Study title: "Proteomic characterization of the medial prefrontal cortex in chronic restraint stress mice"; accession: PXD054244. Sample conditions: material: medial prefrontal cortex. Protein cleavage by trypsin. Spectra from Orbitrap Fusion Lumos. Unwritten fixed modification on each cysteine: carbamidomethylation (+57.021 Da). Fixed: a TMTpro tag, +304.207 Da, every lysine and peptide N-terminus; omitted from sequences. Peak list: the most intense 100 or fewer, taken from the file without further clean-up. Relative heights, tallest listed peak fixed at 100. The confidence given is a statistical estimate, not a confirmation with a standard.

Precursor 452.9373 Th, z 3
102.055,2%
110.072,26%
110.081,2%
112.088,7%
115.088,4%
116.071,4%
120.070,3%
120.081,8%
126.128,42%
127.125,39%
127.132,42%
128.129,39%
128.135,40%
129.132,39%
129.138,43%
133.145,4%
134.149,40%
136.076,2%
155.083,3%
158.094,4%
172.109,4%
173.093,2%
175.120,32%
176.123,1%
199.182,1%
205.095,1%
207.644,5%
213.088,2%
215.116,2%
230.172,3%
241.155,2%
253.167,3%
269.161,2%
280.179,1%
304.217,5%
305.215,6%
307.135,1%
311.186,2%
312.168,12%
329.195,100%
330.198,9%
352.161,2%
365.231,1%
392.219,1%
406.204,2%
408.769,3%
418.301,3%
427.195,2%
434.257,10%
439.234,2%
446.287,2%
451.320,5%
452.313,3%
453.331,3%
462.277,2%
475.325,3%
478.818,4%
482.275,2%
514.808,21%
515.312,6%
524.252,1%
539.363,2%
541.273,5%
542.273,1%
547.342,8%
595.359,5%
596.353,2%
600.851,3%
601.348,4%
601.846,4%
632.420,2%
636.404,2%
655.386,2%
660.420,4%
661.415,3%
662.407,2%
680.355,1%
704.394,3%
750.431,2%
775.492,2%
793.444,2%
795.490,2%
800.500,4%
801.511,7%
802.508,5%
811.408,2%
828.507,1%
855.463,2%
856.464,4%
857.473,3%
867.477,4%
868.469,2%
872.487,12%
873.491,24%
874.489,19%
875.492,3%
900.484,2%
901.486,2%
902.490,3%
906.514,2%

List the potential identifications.
ELLRPDPGR, 98%

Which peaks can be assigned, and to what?
y_1 (175.120), y_3 (329.195), y_5 (541.273), y_8^2 (462.277), b_1 (434.257), b_2 (547.342), b_3 (660.420), b_4^2 (408.769), b_6^2 (514.808), y_1-NH3 (158.094), y_2-NH3 (215.116), y_3-NH3 (312.168), y_4-NH3 (427.195), y_5-NH3 (524.252), y_6-NH3 (680.355), y_7-NH3 (793.444), y_8-NH3 (906.514), a_3 (632.420), internal PG (155.083), internal PD (213.088), internal LRPD (482.275), immonium E (102.055), immonium R-NH3 (112.088), whole tag (305.215), reporter ion (126.128), reporter ion (127.125), reporter ion (127.132), reporter ion (128.129), reporter ion (128.135), reporter ion (129.132), reporter ion (129.138), reporter ion (133.145), reporter ion (134.149), y_1 iso1 (176.123), y_3 iso1 (330.198), b_6^2 iso1 (515.312), y_5 iso1 (542.273)

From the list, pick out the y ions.
y1, y3, y5 and y8.

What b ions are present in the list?
b1, b2, b3, b4 and b6.